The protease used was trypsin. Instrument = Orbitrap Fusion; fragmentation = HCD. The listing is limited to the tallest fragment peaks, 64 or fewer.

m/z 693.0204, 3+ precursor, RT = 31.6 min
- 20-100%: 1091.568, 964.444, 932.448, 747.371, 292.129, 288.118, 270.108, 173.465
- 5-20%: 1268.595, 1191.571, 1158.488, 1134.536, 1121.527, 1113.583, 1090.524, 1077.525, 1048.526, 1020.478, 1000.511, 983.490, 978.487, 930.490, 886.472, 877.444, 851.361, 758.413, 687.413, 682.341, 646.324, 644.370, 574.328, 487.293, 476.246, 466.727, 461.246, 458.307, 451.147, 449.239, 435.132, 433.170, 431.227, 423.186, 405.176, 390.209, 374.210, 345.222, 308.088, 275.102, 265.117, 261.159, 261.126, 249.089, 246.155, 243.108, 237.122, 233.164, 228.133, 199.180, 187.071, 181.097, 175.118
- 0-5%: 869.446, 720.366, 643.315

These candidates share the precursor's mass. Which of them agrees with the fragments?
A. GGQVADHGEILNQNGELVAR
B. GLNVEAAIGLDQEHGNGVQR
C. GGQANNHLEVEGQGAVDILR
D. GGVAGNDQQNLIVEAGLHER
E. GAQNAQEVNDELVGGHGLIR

GGQVADHGEILNQNGELVAR, option A. Matched b and y ions by option: 13 for A, 2 for B, 3 for C, 1 for D and 2 for E.

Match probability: 0.99
Fragment assignments: 175.118 [y1] | 243.108 [b3] | 246.155 [y2] | 345.222 [y3] | 458.307 [y4] | 644.370 [y6] | 758.413 [y7] | 851.361 [b9] | 869.446 [y8-NH3] | 886.472 [y8] | 964.444 [b10] | 983.490 [y9-NH3] | 1000.511 [y9] | 1077.525 [b11] | 1191.571 [b12]